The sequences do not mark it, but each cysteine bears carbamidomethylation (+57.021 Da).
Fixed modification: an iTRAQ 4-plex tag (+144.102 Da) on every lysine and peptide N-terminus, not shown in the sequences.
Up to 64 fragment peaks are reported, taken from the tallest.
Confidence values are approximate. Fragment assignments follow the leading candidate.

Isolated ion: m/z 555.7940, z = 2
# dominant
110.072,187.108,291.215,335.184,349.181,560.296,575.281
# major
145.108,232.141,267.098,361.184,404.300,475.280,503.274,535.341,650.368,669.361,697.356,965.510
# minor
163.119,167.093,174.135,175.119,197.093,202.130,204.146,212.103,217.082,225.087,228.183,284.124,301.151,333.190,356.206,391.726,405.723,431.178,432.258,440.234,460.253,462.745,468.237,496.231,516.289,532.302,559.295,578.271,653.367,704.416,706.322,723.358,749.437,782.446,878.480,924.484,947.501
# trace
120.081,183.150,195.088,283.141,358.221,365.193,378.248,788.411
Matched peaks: y2+ (187.108), y3+ (301.151), b1+ (202.130), b3+ (356.206), b4+ (503.274), b5+ (560.296), b6+ (697.356), b6++ (349.181), b7++ (405.723), b8+ (924.484), b8++ (462.745), y3-H2O+ (283.141), y3-NH3+ (284.124), a1+ (174.135), a4+ (475.280), a5+ (532.302), a6+ (669.361), int. HIN (365.193), int. PGFGH (496.231), H immonium (110.072), F immonium (120.081), intact tag (145.108)
Proposed sequence: GPGFGHINPA
Assignment confidence: almost certain, 99%
Modifications: only the fixed ones | Chemical formula: C48[13C]3H75N14[15N]O13 | Error: -0.5 ppm | Explained intensity: 47% | Bonds covered: 7 of 9 | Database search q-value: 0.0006 | Order not fixed by the main ion series: P2-G3, P9-A10

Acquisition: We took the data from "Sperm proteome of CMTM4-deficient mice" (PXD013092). Species of origin: Mus musculus. Conditions of this sample: material: sperm; itraq mix: Cmtm4 knockout and wild type. Digestion: trypsin. Instrument for these spectra: Q Exactive.